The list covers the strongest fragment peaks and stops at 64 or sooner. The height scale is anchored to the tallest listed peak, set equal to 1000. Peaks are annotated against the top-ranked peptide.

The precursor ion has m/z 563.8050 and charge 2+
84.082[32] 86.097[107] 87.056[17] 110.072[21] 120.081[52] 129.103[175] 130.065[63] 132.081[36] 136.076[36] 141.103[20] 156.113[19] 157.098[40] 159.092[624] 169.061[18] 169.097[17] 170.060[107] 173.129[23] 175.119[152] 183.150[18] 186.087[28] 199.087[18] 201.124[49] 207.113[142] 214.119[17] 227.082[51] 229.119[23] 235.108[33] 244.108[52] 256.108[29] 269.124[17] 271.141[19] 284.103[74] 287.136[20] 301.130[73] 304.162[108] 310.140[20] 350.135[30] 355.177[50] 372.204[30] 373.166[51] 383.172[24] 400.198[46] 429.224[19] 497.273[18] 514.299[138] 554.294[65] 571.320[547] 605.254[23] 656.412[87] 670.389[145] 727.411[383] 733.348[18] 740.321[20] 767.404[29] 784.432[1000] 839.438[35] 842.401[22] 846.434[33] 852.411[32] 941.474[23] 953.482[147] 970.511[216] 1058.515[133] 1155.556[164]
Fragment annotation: 175.119 -> y1 +R | 304.162 -> y2 +E | 514.299 -> y4 +PI | 571.320 -> y5 +G | 670.389 -> y6 +V | 727.411 -> y7 +G | 784.432 -> y8 +G | 970.511 -> y9 +W | 157.098 -> b2 +GV | 400.198 -> b4 +WG | 287.136 -> y2-NH3 | 497.273 -> y4-NH3 | 554.294 -> y5-NH3 | 767.404 -> y8-NH3 | 953.482 -> y9-NH3 | 129.103 -> a2 | 372.204 -> a4 | 214.119 -> int GGV | 244.108 -> int WG | 271.141 -> int GGVG | 301.130 -> int WGG | 86.097 -> imm. L/I | 159.092 -> imm. W
Plausible peptides:
#1 GVWGGVGPIER - 99%
Mods: none
Elemental formula: C51H79N15O14
Monoisotopic mass: 1125.5931 Da
Error: +2.1 ppm
Bonds covered: 8 of 10
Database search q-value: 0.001
Protein match: (R)-2-hydroxyglutaryl-CoA dehydratase subunit beta (hgdB, A0A0B7GRP3)
Protein positions: 54-64

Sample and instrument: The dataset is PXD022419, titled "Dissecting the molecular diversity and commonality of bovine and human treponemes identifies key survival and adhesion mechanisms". The sample: organism: Treponema phagedenis; material: cell pellet. Peptides were produced with trypsin as the protease. Tandem mass spectra were obtained on Q Exactive.